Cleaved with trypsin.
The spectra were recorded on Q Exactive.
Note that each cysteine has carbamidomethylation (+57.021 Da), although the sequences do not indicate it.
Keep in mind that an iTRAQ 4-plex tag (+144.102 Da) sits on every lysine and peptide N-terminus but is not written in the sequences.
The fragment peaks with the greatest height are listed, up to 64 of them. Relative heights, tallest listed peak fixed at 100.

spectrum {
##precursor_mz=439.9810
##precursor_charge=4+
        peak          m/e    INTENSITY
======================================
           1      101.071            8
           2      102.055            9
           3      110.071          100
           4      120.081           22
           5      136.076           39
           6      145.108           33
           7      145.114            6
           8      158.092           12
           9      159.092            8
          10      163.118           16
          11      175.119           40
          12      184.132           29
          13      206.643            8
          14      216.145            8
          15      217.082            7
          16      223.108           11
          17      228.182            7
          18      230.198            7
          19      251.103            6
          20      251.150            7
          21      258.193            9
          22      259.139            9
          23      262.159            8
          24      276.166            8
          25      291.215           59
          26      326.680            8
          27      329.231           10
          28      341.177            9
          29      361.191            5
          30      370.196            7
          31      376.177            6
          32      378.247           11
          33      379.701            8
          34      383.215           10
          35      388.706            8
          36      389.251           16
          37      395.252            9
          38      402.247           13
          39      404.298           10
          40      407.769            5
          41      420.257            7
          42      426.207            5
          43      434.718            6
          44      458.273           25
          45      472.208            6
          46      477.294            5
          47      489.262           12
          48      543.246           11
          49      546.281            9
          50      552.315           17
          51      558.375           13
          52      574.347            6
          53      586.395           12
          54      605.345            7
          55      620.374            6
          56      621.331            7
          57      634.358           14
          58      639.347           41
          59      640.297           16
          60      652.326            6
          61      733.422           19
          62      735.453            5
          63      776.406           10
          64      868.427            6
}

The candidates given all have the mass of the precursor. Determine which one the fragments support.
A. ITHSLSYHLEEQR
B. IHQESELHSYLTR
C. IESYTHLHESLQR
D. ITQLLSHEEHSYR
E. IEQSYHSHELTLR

Option B: IHQESELHSYLTR. Match counts for b and y ions: 2 for A, 14 for B, 2 for C, 2 for D and 3 for E.

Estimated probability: 0.99
Fragment matches:
- 110.071: immonium H
- 639.347: y5
- 175.119: y1
- 136.076: immonium Y
- 145.108: tag ion
- 552.315: y4
- 389.251: y3
- 158.092: y1-17
- 223.108: int SY-28
- 776.406: y6
- 395.252: b2
- 259.139: y2-17
- 102.055: immonium E
- 258.193: b1
- 276.166: y2
- 326.680: b4^2
- 388.706: y6^2
- 101.071: immonium Q
- 262.159: b3^2
- 379.701: y6-18^2
- 230.198: a1
- 217.082: int ES
- 370.196: b5^2
- 251.150: int LH
- 621.331: y5-18
- 251.103: int SY
- 434.718: b6^2
- 868.427: b6
- 361.191: b5-18^2
- 426.207: b6-17^2